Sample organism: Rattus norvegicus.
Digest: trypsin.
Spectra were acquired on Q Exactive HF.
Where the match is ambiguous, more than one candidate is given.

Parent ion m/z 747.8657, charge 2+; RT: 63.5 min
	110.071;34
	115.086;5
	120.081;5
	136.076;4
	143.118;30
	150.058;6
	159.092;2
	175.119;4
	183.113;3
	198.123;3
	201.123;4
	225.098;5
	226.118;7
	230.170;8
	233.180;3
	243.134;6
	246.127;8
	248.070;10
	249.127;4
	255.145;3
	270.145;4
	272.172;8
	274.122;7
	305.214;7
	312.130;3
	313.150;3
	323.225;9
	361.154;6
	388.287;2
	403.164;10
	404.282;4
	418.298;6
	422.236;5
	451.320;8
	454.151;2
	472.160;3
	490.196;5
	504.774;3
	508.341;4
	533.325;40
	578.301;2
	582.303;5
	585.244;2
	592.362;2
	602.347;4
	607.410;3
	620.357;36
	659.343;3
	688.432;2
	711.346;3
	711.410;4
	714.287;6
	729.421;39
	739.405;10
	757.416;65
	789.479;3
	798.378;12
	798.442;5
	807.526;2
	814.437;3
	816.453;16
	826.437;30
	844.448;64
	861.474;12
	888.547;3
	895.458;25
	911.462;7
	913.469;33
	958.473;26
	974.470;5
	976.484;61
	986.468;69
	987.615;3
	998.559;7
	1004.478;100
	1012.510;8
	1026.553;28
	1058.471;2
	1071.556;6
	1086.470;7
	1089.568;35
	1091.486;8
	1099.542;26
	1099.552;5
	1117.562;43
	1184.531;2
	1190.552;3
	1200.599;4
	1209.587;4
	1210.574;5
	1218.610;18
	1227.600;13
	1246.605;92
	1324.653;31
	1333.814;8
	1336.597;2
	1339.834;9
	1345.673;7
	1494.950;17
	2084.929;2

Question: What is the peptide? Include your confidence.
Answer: [TMTpro]-LDSHSC[Carbamidomethyl]LEVM
Match probability: 99%
Not ruled out: none

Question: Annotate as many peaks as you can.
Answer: {"1004.478": "b(6)", "1246.605": "b(8)", "986.468": "b(6)-18", "757.416": "b(4)", "844.448": "b(5)", "976.484": "a(6)", "1117.562": "b(7)", "533.325": "b(2)", "729.421": "a(4)", "620.357": "b(3)", "1089.568": "a(7)", "110.071": "Imm-H", "826.437": "b(5)-18", "1218.610": "a(8)", "816.453": "a(5)", "248.070": "SC[Carbamidomethyl] internal", "403.164": "C[Carbamidomethyl]LE internal", "739.405": "b(4)-18", "246.127": "C[Carbamidomethyl]L-28 internal", "1345.673": "b(9)", "274.122": "C[Carbamidomethyl]L internal", "305.214": "cleaved tag", "418.298": "b(1)", "243.134": "LE internal", "150.058": "y(1)", "361.154": "SC[Carbamidomethyl]L internal", "225.098": "SH internal", "490.196": "SC[Carbamidomethyl]LE internal", "1099.552": "b(7)-18", "602.347": "b(3)-18", "249.127": "y(2)", "472.160": "SHSC[Carbamidomethyl] internal", "312.130": "SHS internal", "592.362": "a(3)"}

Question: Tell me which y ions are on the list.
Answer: y1 and y2.

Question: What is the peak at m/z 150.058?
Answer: m/z 150.058 = y(1); the last residue (M), charge 1+.

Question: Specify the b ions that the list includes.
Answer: b1, b2, b3, b4, b5, b6, b7, b8 and b9.